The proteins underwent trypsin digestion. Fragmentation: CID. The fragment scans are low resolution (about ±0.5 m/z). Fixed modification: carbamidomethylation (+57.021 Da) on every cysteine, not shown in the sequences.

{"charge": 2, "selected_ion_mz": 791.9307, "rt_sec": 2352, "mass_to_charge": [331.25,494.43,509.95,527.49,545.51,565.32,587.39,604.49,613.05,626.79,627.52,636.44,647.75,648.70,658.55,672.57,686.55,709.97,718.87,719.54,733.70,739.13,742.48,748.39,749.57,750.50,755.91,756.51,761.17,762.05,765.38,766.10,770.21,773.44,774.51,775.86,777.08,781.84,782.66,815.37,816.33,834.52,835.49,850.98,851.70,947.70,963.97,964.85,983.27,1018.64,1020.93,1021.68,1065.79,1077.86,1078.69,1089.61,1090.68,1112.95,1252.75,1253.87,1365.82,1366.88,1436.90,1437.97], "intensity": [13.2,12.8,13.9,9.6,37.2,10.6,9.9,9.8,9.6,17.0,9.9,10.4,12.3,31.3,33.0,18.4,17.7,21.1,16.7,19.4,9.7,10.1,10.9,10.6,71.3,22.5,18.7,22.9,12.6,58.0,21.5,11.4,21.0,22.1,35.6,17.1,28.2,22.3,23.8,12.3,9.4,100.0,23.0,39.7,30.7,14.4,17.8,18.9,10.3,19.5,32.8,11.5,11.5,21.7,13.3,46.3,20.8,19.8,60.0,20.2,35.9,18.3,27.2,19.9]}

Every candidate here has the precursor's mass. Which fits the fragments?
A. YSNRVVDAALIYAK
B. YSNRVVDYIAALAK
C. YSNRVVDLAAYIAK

Option C. Matched b and y ion counts: 11 for A, 11 for B and 19 for C.

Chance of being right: 0.99
Labelled peaks: y3 at 331.25; y4 at 494.43; b10++ at 545.51; y5 at 565.32; y6 at 636.44; b6 at 719.54; y7 at 749.57; y7 isotope at 750.50; b7 at 834.52; b7 isotope at 835.49; b8 at 947.70; b9 at 1018.64; b10 at 1089.61; b10 isotope at 1090.68; b11 at 1252.75; b11 isotope at 1253.87; b12 at 1365.82; b12 isotope at 1366.88; b13 at 1436.90; b13 isotope at 1437.97